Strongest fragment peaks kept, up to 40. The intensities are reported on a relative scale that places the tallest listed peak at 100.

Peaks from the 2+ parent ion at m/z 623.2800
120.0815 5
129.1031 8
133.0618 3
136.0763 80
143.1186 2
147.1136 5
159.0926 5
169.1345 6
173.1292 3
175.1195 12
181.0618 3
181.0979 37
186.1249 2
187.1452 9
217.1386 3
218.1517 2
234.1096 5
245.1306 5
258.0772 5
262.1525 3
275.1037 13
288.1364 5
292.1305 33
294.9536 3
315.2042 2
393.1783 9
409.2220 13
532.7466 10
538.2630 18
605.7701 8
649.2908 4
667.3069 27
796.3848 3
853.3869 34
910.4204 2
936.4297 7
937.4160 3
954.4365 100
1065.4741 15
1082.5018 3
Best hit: YQTWEEFSR - 0.90
Calculated mass: 1244.5462 Da | Error: -0.6 ppm | Matched intensity: 77% | Source protein: Signal recognition particle 9 kDa protein (SRP9, P49458) | Organism: Homo sapiens
Peak annotations: [(175.1195, "y(1)"), (262.1525, "y(2)"), (409.2220, "y(3)"), (538.2630, "y(4)"), (667.3069, "y(5)"), (853.3869, "y(6)"), (954.4365, "y(7)"), (1082.5018, "y(8)"), (292.1305, "b(2)"), (393.1783, "b(3)"), (649.2908, "y(5)-H2O"), (936.4297, "y(7)-H2O"), (937.4160, "y(7)-NH3"), (1065.4741, "y(8)-NH3"), (532.7466, "y(8)-H2O^2+"), (275.1037, "b(2)-NH3"), (288.1364, "int(TW)"), (120.0815, "F immonium"), (136.0763, "Y immonium"), (159.0926, "W immonium")]

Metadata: Derived from Homo sapiens. The technique used to fragment the peptides was HCD.